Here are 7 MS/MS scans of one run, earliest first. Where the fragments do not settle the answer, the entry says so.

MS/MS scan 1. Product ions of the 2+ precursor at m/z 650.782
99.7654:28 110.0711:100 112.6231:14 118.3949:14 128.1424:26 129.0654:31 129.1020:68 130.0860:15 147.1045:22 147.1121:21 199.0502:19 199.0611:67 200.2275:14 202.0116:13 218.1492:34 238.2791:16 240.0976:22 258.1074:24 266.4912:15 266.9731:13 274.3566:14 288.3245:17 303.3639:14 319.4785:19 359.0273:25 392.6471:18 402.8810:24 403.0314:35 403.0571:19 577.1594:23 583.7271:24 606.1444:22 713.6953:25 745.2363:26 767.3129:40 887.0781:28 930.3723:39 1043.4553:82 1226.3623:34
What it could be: {"EQLYC[+57.0215]ETHAK plus a sodium ion in place of a proton (+21.982 Da), site not determined": "90%"}
Organism: Schistosoma mansoni
Fragment matches:
mz,ion
110.0711,immonium H
129.1020,y1-H2O
130.0860,y1-NH3
147.1121,y1
218.1492,y2
240.0976,b2-H2O
258.1074,b2
767.3129,y6
930.3723,y7
1043.4553,y8

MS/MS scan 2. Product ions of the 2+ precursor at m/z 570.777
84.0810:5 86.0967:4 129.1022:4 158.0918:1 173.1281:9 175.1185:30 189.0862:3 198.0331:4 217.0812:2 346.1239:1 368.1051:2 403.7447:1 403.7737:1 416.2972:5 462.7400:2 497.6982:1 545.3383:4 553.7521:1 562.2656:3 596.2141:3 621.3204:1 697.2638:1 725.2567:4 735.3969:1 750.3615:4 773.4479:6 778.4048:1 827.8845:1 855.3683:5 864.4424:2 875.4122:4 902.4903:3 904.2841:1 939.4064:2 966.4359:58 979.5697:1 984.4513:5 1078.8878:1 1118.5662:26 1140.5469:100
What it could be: {"SEEVEELKR with a sodium ion in place of a proton (+21.982 Da); the site is not settled": "90%"}
Fragment matches:
mz,ion
84.0810,immonium K-NH3
86.0967,immonium L/I
158.0918,y1-NH3
175.1185,y1
368.1051,b3
416.2972,y3
545.3383,y4
562.2656,precursor-NH3^2
596.2141,b5
697.2638,a6
725.2567,b6
773.4479,y6
902.4903,y7
966.4359,b8
1140.5469,precursor

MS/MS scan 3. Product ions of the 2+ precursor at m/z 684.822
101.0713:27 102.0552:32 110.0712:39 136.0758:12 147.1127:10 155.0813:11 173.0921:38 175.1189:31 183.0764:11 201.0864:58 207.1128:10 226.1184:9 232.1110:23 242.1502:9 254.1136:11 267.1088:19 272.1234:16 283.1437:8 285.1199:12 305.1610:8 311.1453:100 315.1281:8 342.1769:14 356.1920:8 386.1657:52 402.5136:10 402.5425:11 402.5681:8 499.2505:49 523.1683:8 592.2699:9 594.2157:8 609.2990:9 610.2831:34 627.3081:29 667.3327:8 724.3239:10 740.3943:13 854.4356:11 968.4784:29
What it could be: {"EAAENNLQITEH": "99%"}
Calculated monoisotopic mass: 1367.6317 Da
Cleavages seen: 9 of 11
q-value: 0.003
Fragment matches:
mz,ion
101.0713,immonium Q
102.0552,a1
110.0712,immonium H
173.0921,a2
183.0764,b2-H2O
201.0864,b2
242.1502,int(LQ)
254.1136,b3-H2O
267.1088,y2-H2O
272.1234,b3
285.1199,y2
315.1281,int(AEN)
342.1769,int(NNL)
356.1920,int(NLQ)
386.1657,y3
499.2505,y4
609.2990,y5-H2O
610.2831,y5-NH3
627.3081,y5
724.3239,b7-H2O
740.3943,y6
854.4356,y7
968.4784,y8

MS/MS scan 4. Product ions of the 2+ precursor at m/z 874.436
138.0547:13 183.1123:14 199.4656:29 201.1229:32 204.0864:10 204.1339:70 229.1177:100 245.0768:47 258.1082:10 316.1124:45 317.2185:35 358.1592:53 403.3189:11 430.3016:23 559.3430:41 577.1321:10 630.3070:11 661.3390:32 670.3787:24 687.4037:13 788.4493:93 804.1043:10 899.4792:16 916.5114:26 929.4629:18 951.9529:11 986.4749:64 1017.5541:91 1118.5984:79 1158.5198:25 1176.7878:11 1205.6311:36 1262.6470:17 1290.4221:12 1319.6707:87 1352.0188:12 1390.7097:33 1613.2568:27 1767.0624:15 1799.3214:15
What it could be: unassigned

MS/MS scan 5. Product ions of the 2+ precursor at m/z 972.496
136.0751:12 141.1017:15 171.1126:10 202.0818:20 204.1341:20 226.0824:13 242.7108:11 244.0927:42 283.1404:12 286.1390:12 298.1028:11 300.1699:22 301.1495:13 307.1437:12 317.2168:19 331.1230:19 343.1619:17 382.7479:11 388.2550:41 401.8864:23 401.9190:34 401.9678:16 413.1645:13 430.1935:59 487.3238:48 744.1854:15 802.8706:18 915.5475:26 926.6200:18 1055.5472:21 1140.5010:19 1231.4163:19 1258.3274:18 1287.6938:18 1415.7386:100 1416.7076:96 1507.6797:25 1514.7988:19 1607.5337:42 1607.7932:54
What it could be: {"VSNEVGEDQASIEVVALGK": "90%"}
Calculated monoisotopic mass: 1942.9848 Da
Cleavages seen: 8 of 18
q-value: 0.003
Fragment matches:
mz,ion
204.1341,y2
283.1404,b3-H2O
286.1390,int(EVG)
301.1495,b3
317.2168,y3
331.1230,int(SNE)
343.1619,int(NEV)
388.2550,y4
413.1645,b4-NH3
430.1935,b4
487.3238,y5
915.5475,y9
1415.7386,y14
1514.7988,y15

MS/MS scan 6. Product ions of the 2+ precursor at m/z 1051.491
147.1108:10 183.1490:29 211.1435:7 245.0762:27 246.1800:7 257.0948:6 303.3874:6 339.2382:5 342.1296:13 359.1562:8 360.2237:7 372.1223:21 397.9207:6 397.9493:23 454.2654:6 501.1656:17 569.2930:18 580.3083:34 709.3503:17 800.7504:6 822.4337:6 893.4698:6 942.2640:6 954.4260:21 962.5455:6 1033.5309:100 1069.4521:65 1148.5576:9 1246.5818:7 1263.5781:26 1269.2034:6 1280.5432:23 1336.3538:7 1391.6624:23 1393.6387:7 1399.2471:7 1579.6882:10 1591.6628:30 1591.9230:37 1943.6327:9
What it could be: {"C[+39.9949]LDEPIKDDPNLEGYNVK": "75%"}
Fragment matches:
mz,ion
147.1108,y1
183.1490,int(PI-CO)
211.1435,int(PI)
245.0762,int(DE)
246.1800,y2
257.0948,b2
339.2382,int(PIK)
342.1296,int(DEP)
359.1562,int(KDD)
360.2237,y3
372.1223,b3
454.2654,int(PIKD)
501.1656,b4
569.2930,int(PIKDD)
580.3083,y5
709.3503,y6
822.4337,y7
954.4260,b8
1033.5309,y9
1069.4521,b9
1148.5576,y10
1263.5781,y11
1280.5432,b11
1391.6624,y12
1393.6387,b12
1579.6882,b14

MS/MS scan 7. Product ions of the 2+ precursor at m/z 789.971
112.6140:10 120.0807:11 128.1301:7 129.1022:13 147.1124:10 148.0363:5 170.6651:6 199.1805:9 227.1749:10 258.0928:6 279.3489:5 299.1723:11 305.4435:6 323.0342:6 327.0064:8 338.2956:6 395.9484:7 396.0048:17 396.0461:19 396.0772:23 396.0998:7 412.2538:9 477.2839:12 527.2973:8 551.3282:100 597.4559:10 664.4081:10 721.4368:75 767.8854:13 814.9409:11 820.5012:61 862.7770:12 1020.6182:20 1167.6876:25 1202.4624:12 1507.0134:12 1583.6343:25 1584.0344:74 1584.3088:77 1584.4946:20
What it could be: {"LLGQFSLVGIPPAPR[+14.0157]": "85%"}
Calculated monoisotopic mass: 1577.9293 Da
Cleavages seen: 7 of 14
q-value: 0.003
Organism: Schistosoma mansoni
Fragment matches:
mz,ion
120.0807,immonium F
199.1805,a2
227.1749,b2
299.1723,int(LGQ)
412.2538,b4
551.3282,y5
664.4081,y6
721.4368,y7
820.5012,y8
1020.6182,y10
1167.6876,y11

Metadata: The sample material stems from Schistosoma mansoni. Protease used: trypsin. Analysis was carried out on Q Exactive HF.